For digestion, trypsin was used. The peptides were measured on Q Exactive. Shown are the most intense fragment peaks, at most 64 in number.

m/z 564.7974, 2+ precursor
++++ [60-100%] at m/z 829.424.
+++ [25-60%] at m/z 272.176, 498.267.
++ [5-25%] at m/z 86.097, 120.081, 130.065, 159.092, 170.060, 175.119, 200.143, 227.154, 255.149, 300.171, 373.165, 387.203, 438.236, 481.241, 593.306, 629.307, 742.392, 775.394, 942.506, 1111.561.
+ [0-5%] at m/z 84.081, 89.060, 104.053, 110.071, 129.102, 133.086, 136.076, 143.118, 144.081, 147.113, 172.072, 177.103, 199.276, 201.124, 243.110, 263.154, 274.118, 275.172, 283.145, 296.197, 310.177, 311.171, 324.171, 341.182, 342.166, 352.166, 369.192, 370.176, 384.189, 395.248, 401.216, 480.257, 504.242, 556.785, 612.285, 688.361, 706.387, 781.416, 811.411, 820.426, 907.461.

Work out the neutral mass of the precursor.
Evaluating 2 × (m/z − 1.00728) gives 1127.580 Da.

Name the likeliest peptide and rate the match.
WLSLMPPER
Confidence: 99%

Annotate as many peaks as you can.
829.424 y7 | 498.267 y4 | 272.176 a2 | 86.097 immonium L/I | 159.092 immonium W | 481.241 y4-17 | 942.506 y8 | 629.307 y5 | 742.392 y6 | 175.119 y1 | 300.171 b2 | 387.203 b3 | 369.192 b3-18 | 401.216 y3 | 384.189 y3-17 | 201.124 LS internal | 104.053 immonium M | 612.285 y5-17 | 811.411 y7-18 | 480.257 y4-18

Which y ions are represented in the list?
y1, y3, y4, y5, y6, y7 and y8.

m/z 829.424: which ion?
The peak at m/z 829.424 is assigned to y7, which represents the last 7 residues (SLMPPER), charge 1+.

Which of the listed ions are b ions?
b2 and b3.

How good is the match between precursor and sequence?
Referenced to the computed m/z of 564.7972, the error is +0.4 ppm.